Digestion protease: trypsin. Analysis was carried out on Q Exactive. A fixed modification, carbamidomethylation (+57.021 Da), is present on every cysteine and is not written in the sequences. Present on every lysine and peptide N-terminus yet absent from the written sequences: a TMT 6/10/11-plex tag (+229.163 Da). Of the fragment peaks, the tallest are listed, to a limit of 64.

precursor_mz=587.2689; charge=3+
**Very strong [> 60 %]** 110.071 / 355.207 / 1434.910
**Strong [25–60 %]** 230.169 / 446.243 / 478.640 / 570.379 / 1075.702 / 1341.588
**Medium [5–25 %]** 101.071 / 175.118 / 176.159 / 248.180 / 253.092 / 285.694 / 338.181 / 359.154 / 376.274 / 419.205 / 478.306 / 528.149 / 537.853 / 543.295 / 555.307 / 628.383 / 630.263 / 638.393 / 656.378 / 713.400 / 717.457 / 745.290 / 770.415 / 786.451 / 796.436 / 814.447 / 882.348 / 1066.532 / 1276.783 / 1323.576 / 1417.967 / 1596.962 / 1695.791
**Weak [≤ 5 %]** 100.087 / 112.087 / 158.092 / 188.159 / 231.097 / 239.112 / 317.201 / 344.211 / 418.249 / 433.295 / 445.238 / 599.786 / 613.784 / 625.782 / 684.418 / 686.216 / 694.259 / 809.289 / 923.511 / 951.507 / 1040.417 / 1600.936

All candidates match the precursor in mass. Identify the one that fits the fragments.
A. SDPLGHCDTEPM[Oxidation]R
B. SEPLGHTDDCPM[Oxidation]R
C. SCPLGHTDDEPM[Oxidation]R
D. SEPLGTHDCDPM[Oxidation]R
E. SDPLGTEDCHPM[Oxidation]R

Option D. Matched b and y ion counts: 4 for A, 12 for B, 4 for C, 14 for D and 4 for E.

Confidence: very high
What each peak is: 110.071: Imm-H, 112.087: Imm-R-NH3, 158.092: y1-NH3, 175.118: y1, 230.169: cleaved tag, 317.201: b1, 355.207: y3-CH4SO, 418.249: a2, 419.205: y3, 446.243: b2, 528.149: int(HDCD), 543.295: b3, 613.784: b9(2+), 628.383: a4, 630.263: y5-CH4SO, 656.378: b4, 694.259: y5, 713.400: b5, 745.290: y6-CH4SO, 786.451: a6, 796.436: b6-H2O, 809.289: y6, 814.447: b6, 882.348: y7-CH4SO, 923.511: a7, 951.507: b7, 1040.417: y9-CH4SO, 1066.532: b8, 1323.576: b10-H2O, 1341.588: b10